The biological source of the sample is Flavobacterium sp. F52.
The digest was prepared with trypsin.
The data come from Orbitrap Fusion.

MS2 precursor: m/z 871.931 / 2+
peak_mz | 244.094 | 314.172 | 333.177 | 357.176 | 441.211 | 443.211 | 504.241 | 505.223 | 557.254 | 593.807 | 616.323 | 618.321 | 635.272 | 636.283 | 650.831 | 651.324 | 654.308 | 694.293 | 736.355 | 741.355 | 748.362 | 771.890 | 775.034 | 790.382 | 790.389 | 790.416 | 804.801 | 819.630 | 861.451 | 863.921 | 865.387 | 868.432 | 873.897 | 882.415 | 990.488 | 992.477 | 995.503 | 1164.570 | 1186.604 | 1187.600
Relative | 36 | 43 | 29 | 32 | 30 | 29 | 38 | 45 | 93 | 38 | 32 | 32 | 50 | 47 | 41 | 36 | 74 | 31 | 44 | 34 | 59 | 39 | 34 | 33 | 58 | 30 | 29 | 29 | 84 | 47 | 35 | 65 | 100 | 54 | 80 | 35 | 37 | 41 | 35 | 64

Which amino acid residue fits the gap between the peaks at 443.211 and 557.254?
Observed difference: 114.043. Matching residue: asparagine (N). Residue mass: 114.043.

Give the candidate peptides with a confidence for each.
EALENPVELLMNGDAK
Reliability: 0.98

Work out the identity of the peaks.
314.172 (b3) | 333.177 (y3) | 357.176 (LEN internal) | 443.211 (b4) | 504.241 (y5) | 557.254 (b5) | 593.807 (y11²⁺) | 635.272 (y6) | 650.831 (y12²⁺) | 654.308 (b6) | 736.355 (b7-NH3) | 748.362 (y7) | 771.890 (y14²⁺) | 861.451 (y8) | 865.387 (b8-NH3) | 882.415 (b8) | 990.488 (y9) | 995.503 (b9) | 1186.604 (y11)

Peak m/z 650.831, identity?
The peak at m/z 650.831 is the ion y12²⁺, which here means the last 12 residues (NPVELLMNGDAK), charge 2+.